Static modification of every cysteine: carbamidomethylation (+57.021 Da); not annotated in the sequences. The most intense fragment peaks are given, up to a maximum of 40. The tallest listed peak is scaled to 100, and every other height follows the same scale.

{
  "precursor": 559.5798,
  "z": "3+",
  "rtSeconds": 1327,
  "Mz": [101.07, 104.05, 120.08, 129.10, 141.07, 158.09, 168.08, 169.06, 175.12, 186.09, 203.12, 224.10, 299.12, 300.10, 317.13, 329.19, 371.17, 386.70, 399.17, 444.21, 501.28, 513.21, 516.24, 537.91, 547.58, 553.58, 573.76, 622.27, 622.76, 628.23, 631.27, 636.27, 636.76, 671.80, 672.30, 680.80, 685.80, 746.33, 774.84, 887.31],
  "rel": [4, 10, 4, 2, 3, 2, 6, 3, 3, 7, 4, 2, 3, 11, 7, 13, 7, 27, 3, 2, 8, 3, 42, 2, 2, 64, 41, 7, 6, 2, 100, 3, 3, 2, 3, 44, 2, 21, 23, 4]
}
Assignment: QGMVDDGSDDRPAGTR, secure, 99%
Modifications: none; Chemical formula: C64H105N23O28S; Precursor error: -2.6 ppm; Explained intensity: 93%; Cleavages seen: 10 of 15; Taxon: Homo sapiens; Precursor neutral mass: 1675.718 Da; Order taken from the database: G7-D9, P12-T15
Fragment assignments: 101.07 (a1); 104.05 (imm. M); 158.09 (a2); 168.08 (b2-H2O); 169.06 (b2-NH3); 175.12 (y1); 186.09 (b2); 299.12 (b3-H2O); 300.10 (b3-NH3); 317.13 (b3); 329.19 (y6++); 386.70 (y7++); 399.17 (b4-NH3); 501.28 (y5); 513.21 (b5-H2O); 516.24 (y10++); 553.58 (precursor-H2O+++); 573.76 (y11++); 622.27 (y12-H2O++); 622.76 (y12-NH3++); 628.23 (b6-H2O); 631.27 (y12++); 671.80 (y13-H2O++); 672.30 (y13-H2O++ isotope); 680.80 (y13++); 746.33 (y14++); 774.84 (y15++); 887.31 (b9-H2O)

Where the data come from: Origin (species): Homo sapiens. Fragmentation type: HCD.